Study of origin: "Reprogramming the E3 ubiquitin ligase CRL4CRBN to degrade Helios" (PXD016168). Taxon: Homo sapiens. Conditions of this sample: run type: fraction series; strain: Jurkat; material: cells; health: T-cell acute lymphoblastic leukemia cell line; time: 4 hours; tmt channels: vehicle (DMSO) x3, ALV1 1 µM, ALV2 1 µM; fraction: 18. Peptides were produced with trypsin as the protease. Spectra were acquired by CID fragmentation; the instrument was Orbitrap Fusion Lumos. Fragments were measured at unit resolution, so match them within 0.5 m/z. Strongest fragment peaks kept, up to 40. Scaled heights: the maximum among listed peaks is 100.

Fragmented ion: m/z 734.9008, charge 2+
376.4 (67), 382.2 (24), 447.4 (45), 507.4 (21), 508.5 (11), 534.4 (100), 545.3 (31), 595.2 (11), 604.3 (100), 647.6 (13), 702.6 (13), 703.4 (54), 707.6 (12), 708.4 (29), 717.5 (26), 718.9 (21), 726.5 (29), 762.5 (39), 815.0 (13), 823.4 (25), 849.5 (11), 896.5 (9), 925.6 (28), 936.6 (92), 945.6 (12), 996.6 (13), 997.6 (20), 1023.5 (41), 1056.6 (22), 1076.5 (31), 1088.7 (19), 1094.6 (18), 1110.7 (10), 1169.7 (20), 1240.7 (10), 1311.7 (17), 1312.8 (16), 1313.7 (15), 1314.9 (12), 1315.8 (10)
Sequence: (tmt)-AIC(cam)QFFLQGR (0.90)
Modified residues: a TMT 6/10/11-plex tag on the N-terminus and carbamidomethylation on C3 | Theoretical neutral mass: 1467.7859 Da | Share of listed intensity explained: 3% | Backbone bonds with an ion: 3 of 9 | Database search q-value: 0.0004 | Taxon: Homo sapiens
What each peak is:
702.6  b_4+
849.5  b_5+
996.6  b_6+